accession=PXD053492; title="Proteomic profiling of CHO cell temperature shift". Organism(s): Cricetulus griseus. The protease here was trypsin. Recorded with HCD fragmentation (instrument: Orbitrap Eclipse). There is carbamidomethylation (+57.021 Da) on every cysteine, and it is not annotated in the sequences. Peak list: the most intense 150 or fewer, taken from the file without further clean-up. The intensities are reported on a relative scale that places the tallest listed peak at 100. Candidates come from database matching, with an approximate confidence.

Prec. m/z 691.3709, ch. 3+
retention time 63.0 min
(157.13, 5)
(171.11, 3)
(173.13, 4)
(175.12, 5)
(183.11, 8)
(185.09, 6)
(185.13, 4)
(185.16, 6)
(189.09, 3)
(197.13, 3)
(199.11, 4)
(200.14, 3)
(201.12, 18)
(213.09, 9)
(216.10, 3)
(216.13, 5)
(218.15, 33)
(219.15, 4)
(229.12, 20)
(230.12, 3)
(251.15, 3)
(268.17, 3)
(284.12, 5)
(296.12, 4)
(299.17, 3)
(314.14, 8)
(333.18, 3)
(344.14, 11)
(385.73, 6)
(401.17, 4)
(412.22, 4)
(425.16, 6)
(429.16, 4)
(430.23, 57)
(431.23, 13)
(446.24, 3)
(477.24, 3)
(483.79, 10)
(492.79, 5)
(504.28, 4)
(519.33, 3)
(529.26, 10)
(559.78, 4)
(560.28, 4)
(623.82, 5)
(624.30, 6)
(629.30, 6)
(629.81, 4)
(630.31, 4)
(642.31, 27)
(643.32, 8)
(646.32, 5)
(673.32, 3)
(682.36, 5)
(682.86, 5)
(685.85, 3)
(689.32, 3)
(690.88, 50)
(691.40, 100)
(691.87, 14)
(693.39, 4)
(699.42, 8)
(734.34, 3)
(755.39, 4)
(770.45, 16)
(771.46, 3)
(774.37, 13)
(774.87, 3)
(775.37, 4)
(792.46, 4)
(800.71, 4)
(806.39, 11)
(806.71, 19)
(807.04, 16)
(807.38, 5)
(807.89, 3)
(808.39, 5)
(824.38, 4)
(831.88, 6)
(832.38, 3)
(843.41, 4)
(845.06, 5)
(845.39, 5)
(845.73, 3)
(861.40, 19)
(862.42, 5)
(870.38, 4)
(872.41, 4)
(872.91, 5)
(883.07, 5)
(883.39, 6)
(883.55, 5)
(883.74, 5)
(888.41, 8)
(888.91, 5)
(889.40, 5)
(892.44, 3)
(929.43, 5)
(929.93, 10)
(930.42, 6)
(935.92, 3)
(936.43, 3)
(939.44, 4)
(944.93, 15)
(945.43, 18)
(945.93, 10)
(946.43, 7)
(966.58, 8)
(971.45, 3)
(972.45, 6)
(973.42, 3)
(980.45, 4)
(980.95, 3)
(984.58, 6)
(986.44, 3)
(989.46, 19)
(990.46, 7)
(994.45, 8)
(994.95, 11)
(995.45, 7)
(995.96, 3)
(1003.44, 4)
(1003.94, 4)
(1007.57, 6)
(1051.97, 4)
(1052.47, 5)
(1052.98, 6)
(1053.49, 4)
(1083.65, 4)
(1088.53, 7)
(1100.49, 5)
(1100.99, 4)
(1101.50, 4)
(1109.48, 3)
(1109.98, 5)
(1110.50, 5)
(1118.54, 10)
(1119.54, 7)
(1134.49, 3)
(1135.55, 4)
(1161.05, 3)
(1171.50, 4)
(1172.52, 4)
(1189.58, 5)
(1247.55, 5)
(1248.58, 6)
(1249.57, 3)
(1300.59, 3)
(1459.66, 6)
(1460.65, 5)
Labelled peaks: 175.12 is y1 +R, 646.32 is y5, 774.37 is y6 +Q, 861.40 is y7 +S, 989.46 is y8 +Q, 1088.53 is y9 +V, 1189.58 is y10 +T, 699.42 is b7, 770.45 is b8 +A, 385.73 is b8^2, 883.55 is b9 +L, 984.58 is b10 +T, 492.79 is b10^2, 1083.65 is b11 +V, 971.45 is y8-18, 972.45 is y8-17, 643.32 is y11-17^2, 966.58 is b10-18, 483.79 is b10-18^2, 771.46 is b8 13C, 775.37 is y6 13C, 990.46 is y8 13C
Top candidate: RVLTGTAALTVQSQEDNLR
Certainty: 99%
Other possibilities: n/a
Formula: C86H150N28O31; Theoretical neutral mass: 2071.1022 Da; Matched intensity: 15%; Measured neutral mass: 2071.091 Da; Order taken from the database: R1-A7, E15-L18
Probable second peptide in the scan: IDDPTDSKPEDWDKPEHIPDPDAK (4+, m/z 690.82): 218.15 is y2, 229.12 is b2, 333.18 is y3, 344.14 is b3, 430.23 is y4, 642.31 is y6